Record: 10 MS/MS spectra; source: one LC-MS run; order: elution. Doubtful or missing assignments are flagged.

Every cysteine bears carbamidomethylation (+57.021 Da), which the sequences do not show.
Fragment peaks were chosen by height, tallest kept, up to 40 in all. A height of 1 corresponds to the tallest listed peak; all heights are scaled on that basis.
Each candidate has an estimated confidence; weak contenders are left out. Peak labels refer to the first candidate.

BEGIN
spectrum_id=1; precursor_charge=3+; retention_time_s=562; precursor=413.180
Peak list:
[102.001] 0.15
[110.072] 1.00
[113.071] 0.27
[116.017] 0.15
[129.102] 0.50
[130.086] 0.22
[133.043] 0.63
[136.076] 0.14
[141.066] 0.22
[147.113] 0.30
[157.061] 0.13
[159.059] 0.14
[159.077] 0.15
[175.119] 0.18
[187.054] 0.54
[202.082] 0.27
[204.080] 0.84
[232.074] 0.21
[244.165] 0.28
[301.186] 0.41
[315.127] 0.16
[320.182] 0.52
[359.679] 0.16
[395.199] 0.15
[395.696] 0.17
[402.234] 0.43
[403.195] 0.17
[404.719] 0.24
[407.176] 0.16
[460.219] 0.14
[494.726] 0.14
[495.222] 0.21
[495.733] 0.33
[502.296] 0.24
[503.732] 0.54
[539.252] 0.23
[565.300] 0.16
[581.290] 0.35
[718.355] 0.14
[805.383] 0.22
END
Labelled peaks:
ion	m/z
y1	147.113
y2	244.165
y3	301.186
y4	402.234
y5	565.300
y6	718.355
y6++	359.679
y7	805.383
y7++	403.195
y8++	460.219
y9++	503.732
y10++	539.252
b2	232.074
y1-H2O	129.102
y1-NH3	130.086
y9-H2O++	494.726
y9-NH3++	495.222
a1	133.043
a2	204.080
precursor-H2O+++	407.176
int. AS-H2O	141.066
int. AS	159.077
int. SN	202.082
immonium H	110.072
immonium Y	136.076
Candidate: CASNSH(+15.99)YTGPK (likely, 75%)

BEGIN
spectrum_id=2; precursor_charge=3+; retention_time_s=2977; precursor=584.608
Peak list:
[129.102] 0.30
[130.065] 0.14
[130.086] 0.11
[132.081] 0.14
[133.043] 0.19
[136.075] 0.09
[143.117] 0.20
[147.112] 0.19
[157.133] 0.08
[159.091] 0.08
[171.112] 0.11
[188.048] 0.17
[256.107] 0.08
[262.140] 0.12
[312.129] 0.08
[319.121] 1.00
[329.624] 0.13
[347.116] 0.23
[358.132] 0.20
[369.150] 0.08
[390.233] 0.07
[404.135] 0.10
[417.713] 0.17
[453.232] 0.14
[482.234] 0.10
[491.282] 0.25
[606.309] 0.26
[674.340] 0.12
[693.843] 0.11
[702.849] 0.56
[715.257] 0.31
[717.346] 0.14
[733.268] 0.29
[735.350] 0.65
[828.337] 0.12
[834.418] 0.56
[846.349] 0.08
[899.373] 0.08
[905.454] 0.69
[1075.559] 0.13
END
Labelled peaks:
ion	m/z
y1	147.112
y2	262.140
y3	390.233
y4	491.282
y5	606.309
y6	735.350
y7	834.418
y7++	417.713
y8	905.454
y8++	453.232
y10	1075.559
y14++	674.340
y15++	702.849
b2	347.116
b3	404.135
b8	733.268
b9	846.349
y1-H2O	129.102
y1-NH3	130.086
y6-H2O	717.346
y15-H2O++	693.843
b8-H2O	715.257
b9-H2O	828.337
b10-H2O	899.373
a1	133.043
a2	319.121
int. GL-CO	143.117
int. GL	171.112
immonium W	159.091
Candidate: CWGGGGTGLAVEDTKDK via the M+1 peak (near certain, 99%)
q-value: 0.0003

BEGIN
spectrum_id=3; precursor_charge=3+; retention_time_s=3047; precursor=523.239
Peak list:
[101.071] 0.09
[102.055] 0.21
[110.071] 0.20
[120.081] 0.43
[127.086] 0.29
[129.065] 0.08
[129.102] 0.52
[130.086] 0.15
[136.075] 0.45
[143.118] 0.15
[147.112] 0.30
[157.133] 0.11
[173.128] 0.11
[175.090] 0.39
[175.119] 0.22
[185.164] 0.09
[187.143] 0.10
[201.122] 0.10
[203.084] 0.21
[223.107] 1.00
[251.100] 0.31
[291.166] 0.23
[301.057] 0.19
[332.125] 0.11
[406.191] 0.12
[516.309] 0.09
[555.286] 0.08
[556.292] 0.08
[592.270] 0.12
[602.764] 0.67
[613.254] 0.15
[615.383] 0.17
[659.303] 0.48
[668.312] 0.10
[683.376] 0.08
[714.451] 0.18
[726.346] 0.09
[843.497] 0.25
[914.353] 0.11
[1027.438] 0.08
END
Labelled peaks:
ion	m/z
y1	147.112
y3	291.166
y4	406.191
y5	592.270
y10++	602.764
y11++	659.303
b2	251.100
y1-H2O	129.102
y1-NH3	130.086
a2	223.107
int. PRDED	613.254
immonium E	102.055
immonium Y	136.075
Candidate: SYIPRDEDWN(+0.98)GSK (near certain, 99%)
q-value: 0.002

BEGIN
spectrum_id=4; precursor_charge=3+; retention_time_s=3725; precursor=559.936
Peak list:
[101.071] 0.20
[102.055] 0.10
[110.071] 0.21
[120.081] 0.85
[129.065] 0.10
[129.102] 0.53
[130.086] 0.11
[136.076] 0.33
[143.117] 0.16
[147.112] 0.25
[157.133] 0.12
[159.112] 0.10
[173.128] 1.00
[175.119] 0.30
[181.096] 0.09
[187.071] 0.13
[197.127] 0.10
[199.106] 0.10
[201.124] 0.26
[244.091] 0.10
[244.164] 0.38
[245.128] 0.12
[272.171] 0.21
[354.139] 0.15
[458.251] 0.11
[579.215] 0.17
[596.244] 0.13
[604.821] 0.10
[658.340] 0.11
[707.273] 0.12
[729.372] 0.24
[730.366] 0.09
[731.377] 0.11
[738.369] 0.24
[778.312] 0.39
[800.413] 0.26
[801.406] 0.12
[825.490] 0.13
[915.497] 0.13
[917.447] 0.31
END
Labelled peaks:
ion	m/z
y1	147.112
y2	244.164
y6	658.340
y7	729.372
y8	800.413
b4	579.215
b5	707.273
b5++	354.139
b6	778.312
y1-H2O	129.102
y1-NH3	130.086
immonium Q	101.071
immonium E	102.055
immonium H	110.071
immonium Y	136.076
Candidate: HDYYQAVAADVAEPK via the M+1 peak (near certain, 99%)
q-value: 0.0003

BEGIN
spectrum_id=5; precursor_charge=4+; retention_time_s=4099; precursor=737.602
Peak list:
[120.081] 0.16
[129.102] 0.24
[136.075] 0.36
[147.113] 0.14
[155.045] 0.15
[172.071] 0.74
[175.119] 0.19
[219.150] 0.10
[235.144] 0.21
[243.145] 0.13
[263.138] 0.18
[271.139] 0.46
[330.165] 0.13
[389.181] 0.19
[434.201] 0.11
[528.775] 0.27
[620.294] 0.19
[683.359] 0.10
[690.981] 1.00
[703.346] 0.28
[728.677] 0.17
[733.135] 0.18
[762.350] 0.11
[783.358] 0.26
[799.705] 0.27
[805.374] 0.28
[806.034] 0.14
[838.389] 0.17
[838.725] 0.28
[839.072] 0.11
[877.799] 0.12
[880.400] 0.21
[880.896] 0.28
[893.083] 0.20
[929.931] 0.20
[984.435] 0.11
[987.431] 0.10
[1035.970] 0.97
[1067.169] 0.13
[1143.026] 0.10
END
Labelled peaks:
ion	m/z
y1	175.119
y9++	528.775
y12++	703.346
y13++	783.358
y15++	880.400
y16++	929.931
y16+++	620.294
y17++	987.431
y18++	1035.970
y18+++	690.981
y19+++	728.677
y20++	1143.026
y20+++	762.350
y21+++	805.374
y22+++	838.389
b2	172.071
b3	271.139
b4	434.201
b2-NH3	155.045
a3	243.145
int. VY-CO	235.144
int. VY	263.138
int. VET	330.165
immonium Y	136.075
y22+++ 13C	838.725
y15++ 13C	880.896
Candidate: GNVYVETLPDVGHCPHDDRPELAAER via the M+1 peak (near certain, 99%)
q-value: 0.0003

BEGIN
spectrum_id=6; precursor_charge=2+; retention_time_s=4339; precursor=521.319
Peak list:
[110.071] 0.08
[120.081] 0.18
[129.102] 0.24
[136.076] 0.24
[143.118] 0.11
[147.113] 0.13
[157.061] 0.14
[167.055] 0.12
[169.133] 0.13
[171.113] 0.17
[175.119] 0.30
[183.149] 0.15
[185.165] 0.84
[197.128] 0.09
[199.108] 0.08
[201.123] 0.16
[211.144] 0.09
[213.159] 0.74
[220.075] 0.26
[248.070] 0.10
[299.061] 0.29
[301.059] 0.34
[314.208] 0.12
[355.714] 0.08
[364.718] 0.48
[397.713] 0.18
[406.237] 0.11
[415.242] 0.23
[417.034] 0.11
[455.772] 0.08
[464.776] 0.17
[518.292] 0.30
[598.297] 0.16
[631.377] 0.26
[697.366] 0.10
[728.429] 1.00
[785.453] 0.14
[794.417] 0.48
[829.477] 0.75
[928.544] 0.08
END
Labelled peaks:
ion	m/z
y1	175.119
y4	518.292
y5	631.377
y6	728.429
y6++	364.718
y7	829.477
y7++	415.242
y8	928.544
y8++	464.776
b2	213.159
b3	314.208
y6-H2O++	355.714
y7-H2O++	406.237
y8-H2O++	455.772
a2	185.165
int. TP-CO	171.113
int. PL-CO	183.149
int. TP	199.108
int. VT	201.123
int. PL	211.144
Candidate: LVTPLTLQ(+0.98)R (very likely, 95%)
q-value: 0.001

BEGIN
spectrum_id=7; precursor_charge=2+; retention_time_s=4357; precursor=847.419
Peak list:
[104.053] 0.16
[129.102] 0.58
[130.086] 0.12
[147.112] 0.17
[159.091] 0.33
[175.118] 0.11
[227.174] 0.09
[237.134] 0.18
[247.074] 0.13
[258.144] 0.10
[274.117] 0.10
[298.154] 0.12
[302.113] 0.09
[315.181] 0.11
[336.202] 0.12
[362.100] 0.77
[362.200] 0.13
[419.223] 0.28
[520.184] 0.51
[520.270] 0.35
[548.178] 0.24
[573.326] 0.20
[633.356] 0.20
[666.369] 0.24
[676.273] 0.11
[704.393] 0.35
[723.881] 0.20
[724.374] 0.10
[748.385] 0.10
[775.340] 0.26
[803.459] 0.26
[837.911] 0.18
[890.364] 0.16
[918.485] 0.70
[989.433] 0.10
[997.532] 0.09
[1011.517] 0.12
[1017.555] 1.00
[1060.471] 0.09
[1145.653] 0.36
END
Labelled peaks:
ion	m/z
y1	147.112
y3	362.200
y4	419.223
y5	520.270
y6	633.356
y7	704.393
y8	803.459
y9	918.485
y10	1017.555
y11	1145.653
y11++	573.326
y12++	666.369
y13++	723.881
b2	247.074
b3	362.100
b4	548.178
b5	676.273
b6	775.340
b7	890.364
b8	989.433
b9	1060.471
y1-H2O	129.102
y1-NH3	130.086
y2-NH3	258.144
a4	520.184
precursor-H2O++	837.911
int. DW-CO	274.117
int. DW	302.113
int. WK	315.181
immonium M	104.053
immonium W	159.091
Candidate: MDDWKVDVALTGSQK via the M+1 peak (near certain, 99%)
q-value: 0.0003

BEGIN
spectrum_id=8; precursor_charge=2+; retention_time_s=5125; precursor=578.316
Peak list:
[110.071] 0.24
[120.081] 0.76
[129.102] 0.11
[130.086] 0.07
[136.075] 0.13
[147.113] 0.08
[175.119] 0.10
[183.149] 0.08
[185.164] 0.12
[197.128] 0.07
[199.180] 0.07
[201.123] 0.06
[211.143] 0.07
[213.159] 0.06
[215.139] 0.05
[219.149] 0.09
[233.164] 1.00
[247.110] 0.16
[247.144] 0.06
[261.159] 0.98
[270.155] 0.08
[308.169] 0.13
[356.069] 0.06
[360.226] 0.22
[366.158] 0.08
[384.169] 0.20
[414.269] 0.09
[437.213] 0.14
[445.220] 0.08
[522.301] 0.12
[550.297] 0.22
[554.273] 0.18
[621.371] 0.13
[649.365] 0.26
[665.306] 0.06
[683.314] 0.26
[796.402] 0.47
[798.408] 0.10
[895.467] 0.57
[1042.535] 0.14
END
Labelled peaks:
ion	m/z
y2	247.110
y3	384.169
y5	554.273
y6	683.314
y7	796.402
y8	895.467
y9	1042.535
b2	261.159
b3	360.226
y3-H2O	366.158
y6-H2O	665.306
a2	233.164
int. VI-CO	185.164
int. VI	213.159
int. FV-CO	219.149
int. FV	247.144
int. GLH	308.169
int. EGLH	437.213
immonium H	110.071
immonium F	120.081
Candidate: IFVIEGLHPM (near certain, 99%)
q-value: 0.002

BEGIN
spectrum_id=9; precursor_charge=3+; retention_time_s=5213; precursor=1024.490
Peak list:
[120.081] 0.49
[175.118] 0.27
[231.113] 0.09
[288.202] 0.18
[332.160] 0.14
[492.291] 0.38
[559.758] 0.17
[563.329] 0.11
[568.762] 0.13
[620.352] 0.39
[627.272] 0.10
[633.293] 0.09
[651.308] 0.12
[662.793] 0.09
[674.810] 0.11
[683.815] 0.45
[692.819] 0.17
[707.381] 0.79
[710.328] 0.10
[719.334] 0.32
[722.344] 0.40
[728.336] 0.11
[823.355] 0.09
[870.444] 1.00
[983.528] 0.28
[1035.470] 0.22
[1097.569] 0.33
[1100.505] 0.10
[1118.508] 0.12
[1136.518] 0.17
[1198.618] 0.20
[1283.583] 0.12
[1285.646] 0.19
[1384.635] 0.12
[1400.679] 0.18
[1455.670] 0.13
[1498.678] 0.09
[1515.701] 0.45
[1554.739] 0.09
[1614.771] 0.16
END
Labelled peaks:
ion	m/z
y1	175.118
y2	288.202
y4	492.291
y5	563.329
y6	620.352
y7	707.381
y8	870.444
y9	983.528
y10	1097.569
y11	1198.618
y12	1285.646
y13	1400.679
y14	1515.701
y15	1614.771
b6	651.308
b7	722.344
b10	1035.470
b11	1136.518
b11++	568.762
b12	1283.583
b13	1384.635
b13++	692.819
b14	1455.670
b14++	728.336
b15	1554.739
b21++	1100.505
y14-NH3	1498.678
b6-H2O	633.293
b11-H2O	1118.508
b11-H2O++	559.758
b13-H2O++	683.815
b14-H2O++	719.334
immonium F	120.081
Candidate: IDGLHDAPSETFTAVDDSTNLYSGAGFIR via the M+2 peak (near certain, 99%)
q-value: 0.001

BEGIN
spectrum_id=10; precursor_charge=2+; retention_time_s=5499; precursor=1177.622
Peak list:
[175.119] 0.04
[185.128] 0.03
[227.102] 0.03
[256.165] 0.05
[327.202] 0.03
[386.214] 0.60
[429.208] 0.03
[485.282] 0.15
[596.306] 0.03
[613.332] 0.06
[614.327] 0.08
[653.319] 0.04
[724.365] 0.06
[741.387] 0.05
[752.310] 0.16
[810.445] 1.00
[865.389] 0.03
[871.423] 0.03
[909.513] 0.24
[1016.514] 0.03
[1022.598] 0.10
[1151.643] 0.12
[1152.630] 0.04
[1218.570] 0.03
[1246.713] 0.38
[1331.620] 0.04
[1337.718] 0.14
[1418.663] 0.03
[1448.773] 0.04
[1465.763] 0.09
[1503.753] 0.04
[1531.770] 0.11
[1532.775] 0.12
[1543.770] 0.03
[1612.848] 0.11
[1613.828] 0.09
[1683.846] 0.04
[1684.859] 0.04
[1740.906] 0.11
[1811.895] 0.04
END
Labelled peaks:
ion	m/z
y1	175.119
y4	386.214
y5	485.282
y6	614.327
y8	810.445
y9	909.513
y10	1022.598
y11	1151.643
y12	1337.718
y14	1612.848
y16	1740.906
b2	185.128
b3	256.165
b4	327.202
b7	613.332
b9	741.387
b11	1016.514
b7-NH3	596.306
b8-NH3	653.319
b9-NH3	724.365
b10-NH3	871.423
Candidate: AIAATNAGAFQWEIVPVEVPGGR via the M+1 peak (near certain, 99%)
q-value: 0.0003

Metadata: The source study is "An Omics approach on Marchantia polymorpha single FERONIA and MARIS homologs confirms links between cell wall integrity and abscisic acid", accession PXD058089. Sample origin: Marchantia polymorpha. Sample details: run type: fraction series; material: thallus with rhizoids; pooled conditions: Tak-1, Tak-2, Mpfer-1, Mpmri-1; extract: strong cation exchange fractionation; fraction: SCX fraction 8. The peptides come from proteins digested with trypsin. Instrument: Q Exactive Plus (fragmentation by HCD).